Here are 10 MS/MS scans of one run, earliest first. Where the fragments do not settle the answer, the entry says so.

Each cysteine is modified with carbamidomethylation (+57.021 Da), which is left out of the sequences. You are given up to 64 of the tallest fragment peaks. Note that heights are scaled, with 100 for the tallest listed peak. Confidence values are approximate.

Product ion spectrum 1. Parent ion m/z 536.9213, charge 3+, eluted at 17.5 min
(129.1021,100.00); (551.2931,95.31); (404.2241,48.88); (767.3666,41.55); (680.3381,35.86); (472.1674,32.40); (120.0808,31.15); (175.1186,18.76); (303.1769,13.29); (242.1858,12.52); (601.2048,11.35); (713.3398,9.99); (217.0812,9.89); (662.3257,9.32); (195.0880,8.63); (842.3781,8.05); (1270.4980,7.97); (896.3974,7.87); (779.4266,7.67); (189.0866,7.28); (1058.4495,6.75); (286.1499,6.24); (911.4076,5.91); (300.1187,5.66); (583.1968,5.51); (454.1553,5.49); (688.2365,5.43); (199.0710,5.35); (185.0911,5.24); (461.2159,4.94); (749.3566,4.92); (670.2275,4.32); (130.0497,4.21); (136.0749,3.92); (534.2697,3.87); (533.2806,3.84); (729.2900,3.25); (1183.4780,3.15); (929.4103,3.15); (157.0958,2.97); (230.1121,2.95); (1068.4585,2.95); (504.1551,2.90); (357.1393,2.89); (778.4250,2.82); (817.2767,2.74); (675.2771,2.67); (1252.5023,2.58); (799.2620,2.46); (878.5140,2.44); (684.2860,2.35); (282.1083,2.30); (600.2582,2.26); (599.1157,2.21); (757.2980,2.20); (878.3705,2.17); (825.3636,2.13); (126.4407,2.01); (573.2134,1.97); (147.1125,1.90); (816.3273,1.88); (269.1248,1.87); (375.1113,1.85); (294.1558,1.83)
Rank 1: unassigned
Some peaks fit a peptide that may have been co-isolated: LKPSNGDESEFTQR/3 at m/z 536.59, with 175.1186 (y1), 242.1858 (b2), 303.1769 (y2), 404.2241 (y3), 551.2931 (y4), 680.3381 (y5), 767.3666 (y6), 1068.4585 (y9)

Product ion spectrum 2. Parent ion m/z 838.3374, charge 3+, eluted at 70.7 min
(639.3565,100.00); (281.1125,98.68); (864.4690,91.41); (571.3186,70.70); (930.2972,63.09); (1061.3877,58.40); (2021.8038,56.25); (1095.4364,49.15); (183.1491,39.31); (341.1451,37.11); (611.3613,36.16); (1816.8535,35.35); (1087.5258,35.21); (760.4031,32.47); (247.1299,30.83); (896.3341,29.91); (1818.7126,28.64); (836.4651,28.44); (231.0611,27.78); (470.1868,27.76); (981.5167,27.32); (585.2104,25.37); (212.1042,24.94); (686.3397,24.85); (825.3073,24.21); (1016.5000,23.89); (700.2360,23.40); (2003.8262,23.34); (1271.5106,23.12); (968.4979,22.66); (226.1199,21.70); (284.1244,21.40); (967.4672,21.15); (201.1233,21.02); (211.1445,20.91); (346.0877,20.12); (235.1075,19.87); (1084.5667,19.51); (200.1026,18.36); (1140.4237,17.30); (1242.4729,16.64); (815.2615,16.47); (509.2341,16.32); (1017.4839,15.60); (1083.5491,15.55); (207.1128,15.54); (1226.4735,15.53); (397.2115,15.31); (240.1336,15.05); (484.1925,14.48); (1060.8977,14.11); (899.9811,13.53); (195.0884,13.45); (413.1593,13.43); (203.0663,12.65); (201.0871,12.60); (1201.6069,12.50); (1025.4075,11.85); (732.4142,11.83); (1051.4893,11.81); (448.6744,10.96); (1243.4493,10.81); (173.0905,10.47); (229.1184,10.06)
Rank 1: YAAEM[Oxidation]NEAAQM[Oxidation]PLPNEEDDDDL, probability 0.90
Peak assignments: 207.1128 (a2), 229.1184 (y2-18), 235.1075 (b2), 247.1299 (y2), 825.3073 (b7), 896.3341 (b8), 1061.3877 (y9), 1095.4364 (b10), 1242.4729 (b11), 1271.5106 (y11)

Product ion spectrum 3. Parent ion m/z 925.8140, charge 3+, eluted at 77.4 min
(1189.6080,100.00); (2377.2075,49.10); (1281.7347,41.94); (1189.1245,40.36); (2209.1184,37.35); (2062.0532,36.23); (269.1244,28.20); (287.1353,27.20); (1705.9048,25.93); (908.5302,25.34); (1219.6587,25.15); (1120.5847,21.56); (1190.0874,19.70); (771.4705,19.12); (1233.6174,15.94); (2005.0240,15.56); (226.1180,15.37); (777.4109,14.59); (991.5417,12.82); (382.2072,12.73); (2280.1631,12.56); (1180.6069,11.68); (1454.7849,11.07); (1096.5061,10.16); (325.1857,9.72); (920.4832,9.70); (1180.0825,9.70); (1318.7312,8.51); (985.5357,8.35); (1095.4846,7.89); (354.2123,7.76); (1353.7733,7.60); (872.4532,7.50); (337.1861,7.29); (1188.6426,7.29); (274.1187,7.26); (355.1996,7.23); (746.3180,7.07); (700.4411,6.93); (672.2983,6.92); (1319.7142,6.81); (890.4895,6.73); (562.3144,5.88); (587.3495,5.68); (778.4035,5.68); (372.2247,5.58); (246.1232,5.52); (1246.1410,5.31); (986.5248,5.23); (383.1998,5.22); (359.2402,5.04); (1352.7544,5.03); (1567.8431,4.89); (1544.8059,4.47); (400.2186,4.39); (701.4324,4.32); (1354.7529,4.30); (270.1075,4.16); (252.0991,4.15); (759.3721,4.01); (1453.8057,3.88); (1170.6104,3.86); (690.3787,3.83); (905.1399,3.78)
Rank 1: QGTIPAFGPSDHNTAPYLHAIVEALR, probability 0.90
Peak assignments: 269.1244 (b3-18), 270.1075 (b3-17), 287.1353 (b3), 359.2402 (y3), 372.2247 (a4), 382.2072 (b4-18), 400.2186 (b4), 587.3495 (y5), 700.4411 (y6), 771.4705 (y7), 908.5302 (y8), 1180.0825 (y22-17^2+), 1281.7347 (y11), 1352.7544 (y12), 1453.8057 (y13), 1567.8431 (y14)
Apparently also in the isolation window: SWLDKELITM[Oxidation]PQVVETLSQSQSIK/3 at m/z 926.15, with 274.1187 (b2), 690.3787 (y6), 777.4109 (y7), 872.4532 (b7), 890.4895 (y8), 985.5357 (b8), 991.5417 (y9), 1120.5847 (y10), 1219.6587 (y11), 1233.6174 (b10)

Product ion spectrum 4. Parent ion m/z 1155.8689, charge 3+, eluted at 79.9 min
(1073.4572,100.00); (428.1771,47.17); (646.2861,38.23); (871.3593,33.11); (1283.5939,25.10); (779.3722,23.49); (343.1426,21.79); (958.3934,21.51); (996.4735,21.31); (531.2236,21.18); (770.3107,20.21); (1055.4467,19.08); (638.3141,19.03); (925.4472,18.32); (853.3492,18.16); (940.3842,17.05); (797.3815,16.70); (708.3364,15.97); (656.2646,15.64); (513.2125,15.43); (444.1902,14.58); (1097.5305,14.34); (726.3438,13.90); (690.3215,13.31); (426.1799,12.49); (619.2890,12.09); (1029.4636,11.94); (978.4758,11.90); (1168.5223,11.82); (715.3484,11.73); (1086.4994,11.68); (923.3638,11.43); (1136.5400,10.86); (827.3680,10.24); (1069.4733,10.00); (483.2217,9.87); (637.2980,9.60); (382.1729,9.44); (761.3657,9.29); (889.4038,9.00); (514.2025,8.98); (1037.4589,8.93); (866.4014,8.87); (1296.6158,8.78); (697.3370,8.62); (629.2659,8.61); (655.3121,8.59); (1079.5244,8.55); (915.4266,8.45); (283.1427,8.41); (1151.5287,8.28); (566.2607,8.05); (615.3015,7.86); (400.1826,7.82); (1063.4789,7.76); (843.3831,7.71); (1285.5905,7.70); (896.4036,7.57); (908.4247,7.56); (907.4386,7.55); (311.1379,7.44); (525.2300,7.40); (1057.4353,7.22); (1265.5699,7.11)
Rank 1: YFATTAAAQATGPLM[Oxidation]GAATEAGNPIPSGGEPMNTSP, probability 0.90
Peak assignments: 283.1427 (a2), 311.1379 (b2), 343.1426 (internal-PMN), 382.1729 (b3), 400.1826 (y4-18), 428.1771 (internal-PSGGE), 444.1902 (internal-PMNT), 483.2217 (b4), 525.2300 (internal-PSGGEP), 531.2236 (y5-18), 566.2607 (b5-18), 629.2659 (y6-17), 637.2980 (b6-18), 646.2861 (y6), 655.3121 (b6), 708.3364 (b7-18), 726.3438 (b7), 779.3722 (b8-18), 797.3815 (b8), 871.3593 (y9-18), 907.4386 (b9-18), 908.4247 (b9-17), 925.4472 (b9), 958.3934 (y10-18), 978.4758 (b10-18), 996.4735 (b10), 1055.4467 (y11-18), 1073.4572 (y11), 1079.5244 (b11-18), 1097.5305 (b11), 1136.5400 (b12-18), 1168.5223 (y12-18), 1265.5699 (y13-18), 1283.5939 (y13)

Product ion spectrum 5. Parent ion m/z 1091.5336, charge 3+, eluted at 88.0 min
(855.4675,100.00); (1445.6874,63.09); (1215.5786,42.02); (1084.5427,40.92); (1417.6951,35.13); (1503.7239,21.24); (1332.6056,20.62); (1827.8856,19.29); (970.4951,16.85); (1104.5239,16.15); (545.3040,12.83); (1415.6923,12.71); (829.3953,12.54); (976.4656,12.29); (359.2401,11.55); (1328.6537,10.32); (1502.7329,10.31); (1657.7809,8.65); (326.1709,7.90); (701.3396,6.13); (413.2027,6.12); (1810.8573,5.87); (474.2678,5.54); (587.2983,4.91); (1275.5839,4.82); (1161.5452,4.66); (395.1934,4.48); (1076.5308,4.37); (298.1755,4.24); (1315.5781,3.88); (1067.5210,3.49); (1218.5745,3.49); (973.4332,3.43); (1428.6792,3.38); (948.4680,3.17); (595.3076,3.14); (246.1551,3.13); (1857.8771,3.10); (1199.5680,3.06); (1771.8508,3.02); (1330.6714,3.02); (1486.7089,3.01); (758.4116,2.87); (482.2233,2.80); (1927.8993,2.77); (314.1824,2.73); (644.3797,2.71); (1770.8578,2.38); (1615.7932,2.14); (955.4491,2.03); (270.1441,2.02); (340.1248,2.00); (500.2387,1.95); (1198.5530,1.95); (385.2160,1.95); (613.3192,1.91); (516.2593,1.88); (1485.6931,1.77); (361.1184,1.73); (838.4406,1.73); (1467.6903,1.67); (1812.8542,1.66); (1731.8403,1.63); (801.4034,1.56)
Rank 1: LRDMANQFQGGGGLPDISSLMNDPNVADLAR, probability 0.99
Peak assignments: 246.1551 (y2), 314.1824 (y6-17^2+), 326.1709 (internal-LPD), 359.2401 (y3), 361.1184 (internal-MND), 385.2160 (b3), 413.2027 (internal-PDIS), 474.2678 (y4), 516.2593 (b4), 545.3040 (y5), 587.2983 (b5), 613.3192 (internal-PDISSL), 644.3797 (y6), 701.3396 (b6), 758.4116 (y7), 801.4034 (a7), 829.3953 (b7), 838.4406 (y8-17), 855.4675 (y8), 948.4680 (a8), 970.4951 (y9), 976.4656 (b8), 1067.5210 (y10-17), 1076.5308 (y22-17^2+), 1084.5427 (y10), 1104.5239 (b9), 1161.5452 (b10), 1198.5530 (y11-17), 1215.5786 (y11), 1218.5745 (b11), 1275.5839 (b12), 1315.5781 (b13-17), 1328.6537 (y12), 1332.6056 (b13), 1415.6923 (y13), 1417.6951 (a14), 1428.6792 (b14-17), 1445.6874 (b14), 1485.6931 (y14-17), 1486.7089 (y14-17 iso1), 1502.7329 (y14), 1615.7932 (y15), 1657.7809 (b16), 1770.8578 (b17), 1771.8508 (b17 iso1), 1810.8573 (y17-17), 1827.8856 (y17), 1857.8771 (b18), 1927.8993 (b19-17)

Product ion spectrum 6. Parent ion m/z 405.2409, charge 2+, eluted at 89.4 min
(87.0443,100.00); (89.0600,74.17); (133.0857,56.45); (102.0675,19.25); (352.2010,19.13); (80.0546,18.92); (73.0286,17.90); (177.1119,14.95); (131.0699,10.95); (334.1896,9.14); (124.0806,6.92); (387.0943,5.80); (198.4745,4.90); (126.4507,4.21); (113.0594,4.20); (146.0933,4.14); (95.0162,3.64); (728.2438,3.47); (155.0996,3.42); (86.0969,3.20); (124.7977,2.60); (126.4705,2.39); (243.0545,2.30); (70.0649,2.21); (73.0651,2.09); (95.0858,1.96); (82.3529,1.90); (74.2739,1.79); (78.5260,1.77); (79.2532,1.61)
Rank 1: unidentified

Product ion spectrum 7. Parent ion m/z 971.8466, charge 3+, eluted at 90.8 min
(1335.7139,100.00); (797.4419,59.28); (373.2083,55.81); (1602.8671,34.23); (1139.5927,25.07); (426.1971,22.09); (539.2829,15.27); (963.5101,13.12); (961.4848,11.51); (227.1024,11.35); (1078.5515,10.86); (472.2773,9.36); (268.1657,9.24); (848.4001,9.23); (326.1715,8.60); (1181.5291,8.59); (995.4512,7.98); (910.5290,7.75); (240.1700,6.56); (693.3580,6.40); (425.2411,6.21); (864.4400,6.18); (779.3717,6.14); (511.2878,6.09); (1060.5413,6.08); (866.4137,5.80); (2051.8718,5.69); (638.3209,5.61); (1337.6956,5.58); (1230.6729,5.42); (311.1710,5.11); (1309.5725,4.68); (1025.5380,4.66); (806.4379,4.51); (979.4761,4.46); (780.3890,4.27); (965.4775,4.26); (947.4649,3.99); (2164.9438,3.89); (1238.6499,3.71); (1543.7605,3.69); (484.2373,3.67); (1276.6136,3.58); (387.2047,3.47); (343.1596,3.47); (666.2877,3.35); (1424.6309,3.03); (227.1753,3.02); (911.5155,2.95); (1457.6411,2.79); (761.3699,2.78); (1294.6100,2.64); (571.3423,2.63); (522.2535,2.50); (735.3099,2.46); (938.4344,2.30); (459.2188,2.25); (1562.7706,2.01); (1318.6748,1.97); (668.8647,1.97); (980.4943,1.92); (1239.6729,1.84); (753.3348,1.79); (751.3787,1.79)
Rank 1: unidentified

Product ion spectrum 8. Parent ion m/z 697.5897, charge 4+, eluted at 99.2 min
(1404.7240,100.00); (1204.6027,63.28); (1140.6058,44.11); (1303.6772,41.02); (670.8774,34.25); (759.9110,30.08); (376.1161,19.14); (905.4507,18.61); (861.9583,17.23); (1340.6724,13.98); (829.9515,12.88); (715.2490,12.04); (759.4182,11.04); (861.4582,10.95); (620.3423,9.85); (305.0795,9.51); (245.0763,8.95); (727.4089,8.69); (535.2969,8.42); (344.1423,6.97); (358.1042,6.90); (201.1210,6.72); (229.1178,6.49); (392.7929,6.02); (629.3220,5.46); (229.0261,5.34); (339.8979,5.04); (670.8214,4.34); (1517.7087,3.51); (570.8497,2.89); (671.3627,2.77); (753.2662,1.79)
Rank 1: EMDLDEVAYGFLTVANETM[Oxidation]TRPIR, probability 0.90
Peak assignments: 201.1210 (internal-TV), 229.1178 (internal-DL), 245.0763 (internal-DE), 344.1423 (internal-DLD), 358.1042 (b3-18), 376.1161 (b3), 715.2490 (b6-18), 727.4089 (y13-64^2+), 759.4182 (y13^2+), 861.4582 (y15^2+), 861.9583 (y15^2+ iso1), 1140.6058 (y10-64), 1204.6027 (y10), 1303.6772 (y11), 1404.7240 (y12)

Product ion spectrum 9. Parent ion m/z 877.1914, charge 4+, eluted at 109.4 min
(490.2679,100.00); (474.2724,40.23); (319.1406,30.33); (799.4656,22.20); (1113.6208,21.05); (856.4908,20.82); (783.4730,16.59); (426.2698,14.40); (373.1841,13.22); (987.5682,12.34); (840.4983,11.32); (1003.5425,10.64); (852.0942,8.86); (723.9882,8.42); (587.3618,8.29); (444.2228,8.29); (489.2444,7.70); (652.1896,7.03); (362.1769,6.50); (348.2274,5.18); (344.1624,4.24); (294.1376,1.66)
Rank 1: GNFVAPTLLTDVNHTMTVM[Oxidation]TEETFGPVIPVMK, probability 0.30 or GNFVAPTLLTDVNHTM[Oxidation]TVMTEETFGPVIPVMK, probability 0.30
Peak assignments under the best match: 319.1406 (b3), 474.2724 (y4), 489.2444 (b5), 587.3618 (y5), 783.4730 (y7), 840.4983 (y8), 987.5682 (y9)

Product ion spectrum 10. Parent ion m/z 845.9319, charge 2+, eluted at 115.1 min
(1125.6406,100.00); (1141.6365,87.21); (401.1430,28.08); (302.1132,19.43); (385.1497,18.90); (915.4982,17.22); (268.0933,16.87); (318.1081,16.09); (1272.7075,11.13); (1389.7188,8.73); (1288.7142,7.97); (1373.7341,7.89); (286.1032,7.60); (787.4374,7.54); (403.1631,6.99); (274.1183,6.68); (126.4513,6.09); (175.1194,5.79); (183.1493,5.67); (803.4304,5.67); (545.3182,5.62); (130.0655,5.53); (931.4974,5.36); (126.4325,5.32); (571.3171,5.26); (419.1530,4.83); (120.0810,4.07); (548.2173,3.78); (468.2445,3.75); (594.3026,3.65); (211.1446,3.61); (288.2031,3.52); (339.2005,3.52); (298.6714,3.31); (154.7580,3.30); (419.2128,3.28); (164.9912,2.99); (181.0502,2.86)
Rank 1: unknown

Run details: Taxonomy: Sordaria macrospora. The sample: strain: R19027 (wild type); genotype: wild type; genome: PRJNA391581; material: mycelium; time: 7 days; medium: BMM liquid medium; method: trypsin digestion, pH 8. Protein cleavage by trypsin.